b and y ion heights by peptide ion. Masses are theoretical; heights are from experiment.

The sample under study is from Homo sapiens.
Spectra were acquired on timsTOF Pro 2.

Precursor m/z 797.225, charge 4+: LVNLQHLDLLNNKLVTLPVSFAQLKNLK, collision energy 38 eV
213.160 45 b2
327.203 83 b3
374.240 23 y3
407.761 66 y7 2+
440.287 50 b4
481.295 69 y8 2+
502.335 57 y4
523.803 67 b9 2+
524.811 16 y9 2+
568.345 16 b5
580.345 14 b10 2+
615.419 36 y5
622.872 100 y11 2+
679.414 14 y12 2+
705.404 21 b6
743.477 24 y6
779.472 81 y14 2+
814.515 36 y7
818.488 7 b7
836.014 31 y15 2+
900.061 44 y16 2+
933.515 9 b8
961.583 8 y8
971.578 48 b17 2+
1014.104 23 y18 2+
1020.104 32 b18 2+
1046.599 29 b9
1048.615 58 y9
1113.154 42 b20 2+
1147.683 8 y10
1159.683 9 b10
1186.689 29 b21 2+
1244.736 61 y11
1273.726 19 b11
1357.820 38 y12
1387.769 18 b12
1458.868 10 y13

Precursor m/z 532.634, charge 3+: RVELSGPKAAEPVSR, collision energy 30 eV
256.177 41 b2
262.151 36 y2
321.682 13 b6 2+
370.208 28 b7 2+
385.219 23 b3
458.272 100 y4
469.775 64 b9 2+
477.772 50 y9 2+
498.303 68 b4
505.293 39 b10 2+
569.814 10 b11 2+
585.336 23 b5
587.315 29 y5
618.341 11 b12 2+
642.357 85 b6
658.352 40 y6
720.396 27 y14 2+
729.389 53 y7
739.410 13 b7
857.484 42 y8
1211.674 11 y12

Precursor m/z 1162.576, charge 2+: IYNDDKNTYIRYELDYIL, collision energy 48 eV
636.360 100 y5
765.403 22 y6
1360.715 43 y10
1575.805 70 y12
1688.792 76 b13

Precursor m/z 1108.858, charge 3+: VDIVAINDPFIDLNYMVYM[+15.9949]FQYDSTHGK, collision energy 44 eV
328.187 96 b3
427.255 67 b4
498.292 83 b5
541.749 100 y9 2+
611.376 64 b6
644.300 15 y6
725.419 18 b7
746.332 47 y12 2+
840.446 15 b8
1082.490 14 y9
1084.567 38 b10
1194.537 47 y19 2+
1229.526 53 y10
1243.064 82 y20 2+
1357.599 15 y22 2+
1392.589 31 y11
1449.659 29 y24 2+
1499.193 17 y25 2+

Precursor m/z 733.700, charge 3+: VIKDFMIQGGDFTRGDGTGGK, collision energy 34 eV
261.156 36 y3
419.225 65 y5
424.241 40 b7 2+
456.282 27 b4
498.249 25 y10 2+
603.350 11 b5
612.784 29 y13 2+
676.813 69 y14 2+
733.355 42 y15 2+
734.391 86 b6
798.875 72 y16 2+
872.410 89 y17 2+
929.923 100 y18 2+
993.971 47 y19 2+
995.490 13 y10
1050.513 23 y20 2+
1224.560 25 y13
1352.619 13 y14

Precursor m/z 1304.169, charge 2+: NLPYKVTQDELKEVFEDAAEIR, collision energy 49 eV
715.414 41 b6
1049.526 19 y9
1059.547 48 b9
1178.569 63 y10
1306.664 100 y11
1663.817 63 y14

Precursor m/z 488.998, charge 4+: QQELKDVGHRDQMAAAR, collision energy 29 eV
317.193 15 y3
386.167 30 b3
388.230 70 y4
459.732 37 y8 2+
518.265 22 b9 2+
519.271 26 y5
528.262 37 y9 2+
556.773 100 y10 2+
606.307 83 y11 2+
647.329 6 y6
653.829 70 b11 2+
663.820 25 y12 2+
727.868 12 y13 2+
762.356 20 y7
783.378 12 b13 2+
848.931 6 y15 2+

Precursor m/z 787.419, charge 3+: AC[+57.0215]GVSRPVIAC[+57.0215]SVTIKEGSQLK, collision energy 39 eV
260.197 12 y2
289.096 29 b3
388.255 12 y3
395.227 99 y7 2+
414.213 12 b8 2+
451.769 29 y8 2+
470.755 56 b9 2+
475.197 40 b5
475.287 76 y4
502.293 80 y9 2+
506.274 41 b10 2+
532.309 71 y5
551.827 52 y10 2+
586.289 56 b11 2+
631.298 25 b6
661.352 100 y6
675.358 29 y12 2+
710.877 56 y13 2+
729.863 32 b14 2+
767.419 60 y14 2+
789.446 77 y7
827.419 30 b8
865.479 38 y16 2+
902.531 58 y8
940.503 52 b9
987.046 27 y18 2+
1003.578 58 y9
1011.540 35 b10
1051.030 14 b20 2+
1065.091 16 y20 2+
1102.647 34 y10
1145.106 69 y21 2+
1171.571 56 b11
1189.679 16 y11
1258.603 59 b12
1349.709 16 y12
1357.672 56 b13
1420.746 35 y13
1533.831 12 y14
1571.803 34 b15

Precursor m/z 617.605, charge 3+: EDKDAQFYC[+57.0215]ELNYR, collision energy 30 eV
338.182 45 y2
373.172 11 b3
417.685 39 b7 2+
427.695 28 y6 2+
452.225 39 y3
509.227 56 y7 2+
559.236 24 b5
565.309 100 y4
687.294 26 b6
694.352 41 y5
700.295 41 b11 2+
834.363 11 b7
854.383 97 y6
997.426 11 b8
1017.446 12 y7
1164.514 78 y8

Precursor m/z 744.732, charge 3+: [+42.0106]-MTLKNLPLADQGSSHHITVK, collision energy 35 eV
547.291 26 y10 2+
570.310 46 b10 2+
634.339 92 b11 2+
662.850 83 b12 2+
696.865 83 y13 2+
706.366 64 b13 2+
745.392 62 y14 2+
821.463 29 y7
908.495 75 y8
923.003 26 y17 2+
943.483 38 b17 2+
965.516 100 y9
1093.575 26 y10
1139.613 13 b10
1267.672 30 b11
1324.693 17 b12
1411.725 44 b13

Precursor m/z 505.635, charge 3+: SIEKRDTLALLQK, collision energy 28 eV
275.171 44 y2
415.722 59 b7 2+
458.261 49 b4
507.783 100 b9 2+
529.322 15 y9 2+
564.325 12 b10 2+
572.377 30 y5
593.369 89 y10 2+
657.891 85 y11 2+
684.896 27 b12 2+
729.389 26 b6
786.508 28 y7
830.437 43 b7
901.535 43 y8
1014.558 12 b9

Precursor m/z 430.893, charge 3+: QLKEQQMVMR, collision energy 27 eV
306.159 67 y2
405.228 100 y3
499.287 44 b4
525.265 40 y8 2+
536.268 39 y4
627.346 70 b5
664.327 51 y5
792.385 49 y6
921.428 70 y7

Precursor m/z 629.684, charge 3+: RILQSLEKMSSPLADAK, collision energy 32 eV
333.177 30 y3
383.277 100 b3
404.214 26 y4
484.798 55 b8 2+
524.279 45 y10 2+
550.318 48 b9 2+
593.834 28 b10 2+
598.367 38 b5
614.351 28 y6
637.350 22 b11 2+
701.383 25 y7
711.451 74 b6
788.415 26 y8
840.494 67 b7
919.455 48 y9
968.589 76 b8
1047.550 26 y10